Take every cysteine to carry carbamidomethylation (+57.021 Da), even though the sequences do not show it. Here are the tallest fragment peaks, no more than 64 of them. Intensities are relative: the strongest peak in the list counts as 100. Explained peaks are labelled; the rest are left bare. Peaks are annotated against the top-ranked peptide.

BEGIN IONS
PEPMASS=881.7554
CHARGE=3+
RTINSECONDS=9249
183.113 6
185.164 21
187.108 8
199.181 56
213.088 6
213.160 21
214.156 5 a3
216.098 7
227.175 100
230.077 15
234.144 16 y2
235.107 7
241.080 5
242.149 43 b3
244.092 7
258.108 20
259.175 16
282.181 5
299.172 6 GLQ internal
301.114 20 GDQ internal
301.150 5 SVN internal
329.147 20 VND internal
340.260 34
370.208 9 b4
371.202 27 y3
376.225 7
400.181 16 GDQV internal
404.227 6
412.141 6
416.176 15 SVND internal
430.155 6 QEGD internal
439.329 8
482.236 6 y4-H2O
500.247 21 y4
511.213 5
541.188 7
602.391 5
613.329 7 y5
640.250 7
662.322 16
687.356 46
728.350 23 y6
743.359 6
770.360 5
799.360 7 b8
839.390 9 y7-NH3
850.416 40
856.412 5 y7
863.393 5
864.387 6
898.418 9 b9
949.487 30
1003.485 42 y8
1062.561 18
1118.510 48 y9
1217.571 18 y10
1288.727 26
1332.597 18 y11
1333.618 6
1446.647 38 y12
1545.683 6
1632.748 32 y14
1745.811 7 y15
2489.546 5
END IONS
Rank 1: AGLQEGDQVLSVNDVDFQDIEHSK (very high)
Mods: none
Chemical formula: C112H175N31O43
Theoretical neutral mass: 2642.2460 Da
Cleavages seen: 16 of 23
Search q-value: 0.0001
Precursor neutral mass: 2642.244 Da

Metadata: The specimen is from Taeniopygia guttata. Conditions of this sample: run type: fraction series; extract: RIPA buffer protein extract, SDS-PAGE in-gel tryptic digest. Peptides were generated by digestion with trypsin. Mass spectrometer Q Exactive, fragmentation HCD.